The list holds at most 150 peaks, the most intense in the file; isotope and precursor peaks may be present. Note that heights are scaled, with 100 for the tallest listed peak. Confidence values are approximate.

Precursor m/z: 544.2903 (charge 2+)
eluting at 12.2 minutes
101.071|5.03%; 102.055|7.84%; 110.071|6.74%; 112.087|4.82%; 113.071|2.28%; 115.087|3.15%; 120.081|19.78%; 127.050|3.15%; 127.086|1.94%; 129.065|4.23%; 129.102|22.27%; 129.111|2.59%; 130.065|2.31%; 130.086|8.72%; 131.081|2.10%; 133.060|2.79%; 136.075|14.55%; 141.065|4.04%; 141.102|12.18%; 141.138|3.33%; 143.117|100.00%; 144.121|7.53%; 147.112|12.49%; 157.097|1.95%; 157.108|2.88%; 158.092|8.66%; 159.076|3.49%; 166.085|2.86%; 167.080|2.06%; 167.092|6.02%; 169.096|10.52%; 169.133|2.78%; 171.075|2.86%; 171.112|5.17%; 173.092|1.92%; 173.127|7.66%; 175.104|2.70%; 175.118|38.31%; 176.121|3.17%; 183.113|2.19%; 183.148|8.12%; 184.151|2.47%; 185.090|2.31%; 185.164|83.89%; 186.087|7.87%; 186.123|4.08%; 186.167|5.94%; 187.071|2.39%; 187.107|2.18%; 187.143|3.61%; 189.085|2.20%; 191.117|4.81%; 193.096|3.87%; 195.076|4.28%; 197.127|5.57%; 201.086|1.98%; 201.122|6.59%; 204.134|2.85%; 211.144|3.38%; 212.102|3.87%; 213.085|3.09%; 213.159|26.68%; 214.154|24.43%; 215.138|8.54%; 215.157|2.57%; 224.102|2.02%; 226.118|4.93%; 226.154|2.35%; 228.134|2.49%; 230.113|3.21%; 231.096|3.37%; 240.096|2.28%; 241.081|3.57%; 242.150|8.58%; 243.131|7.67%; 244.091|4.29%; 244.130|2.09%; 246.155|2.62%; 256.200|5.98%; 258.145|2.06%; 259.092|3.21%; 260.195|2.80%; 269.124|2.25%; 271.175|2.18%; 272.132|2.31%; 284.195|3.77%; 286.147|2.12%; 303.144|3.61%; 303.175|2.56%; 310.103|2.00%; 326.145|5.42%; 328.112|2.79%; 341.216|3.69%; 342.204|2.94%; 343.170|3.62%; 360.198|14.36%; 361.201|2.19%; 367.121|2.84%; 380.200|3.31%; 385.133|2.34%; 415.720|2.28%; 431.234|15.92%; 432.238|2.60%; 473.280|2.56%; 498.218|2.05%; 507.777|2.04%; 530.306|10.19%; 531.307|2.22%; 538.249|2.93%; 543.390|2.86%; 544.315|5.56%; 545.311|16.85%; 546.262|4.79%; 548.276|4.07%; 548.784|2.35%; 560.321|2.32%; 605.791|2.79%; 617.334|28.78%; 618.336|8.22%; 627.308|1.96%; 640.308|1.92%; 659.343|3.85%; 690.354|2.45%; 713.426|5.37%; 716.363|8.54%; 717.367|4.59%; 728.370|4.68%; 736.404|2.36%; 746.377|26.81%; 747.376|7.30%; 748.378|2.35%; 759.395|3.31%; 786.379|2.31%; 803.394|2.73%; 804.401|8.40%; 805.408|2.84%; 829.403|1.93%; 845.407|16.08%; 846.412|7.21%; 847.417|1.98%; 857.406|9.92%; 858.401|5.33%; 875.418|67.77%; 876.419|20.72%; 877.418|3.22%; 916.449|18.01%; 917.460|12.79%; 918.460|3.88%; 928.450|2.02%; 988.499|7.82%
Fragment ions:
175.12  y1
303.18  y2
360.20  y3
473.28  y4
530.31  y5
617.33  y6
746.38  y7
875.42  y8
988.50  y9
213.16  b2
342.20  b3
728.37  b7
157.11  y1-18
158.09  y1-17
286.15  y2-17
343.17  y3-17
857.41  y8-18
185.16  a2
228.13  GLG internal
258.15  SGL internal
101.07  Q immonium
102.06  E immonium
112.09  R-17 immonium
176.12  y1 iso1
186.17  a2 iso1
361.20  y3 iso1
531.31  y5 iso1
618.34  y6 iso1
747.38  y7 iso1
748.38  y7 iso2
876.42  y8 iso1
877.42  y8 iso2
ID: VIEESGLGQR
Conf.: 0.99
Formula: C45H78N14O17; Theoretical neutral mass: 1086.5669 Da; Share of listed intensity explained: 38%; Backbone bonds with an ion: 9 of 9; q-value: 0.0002; Observed mass: 1086.566 Da

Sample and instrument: For digestion, trypsin was used. Spectra were recorded on Q Exactive HF using HCD fragmentation.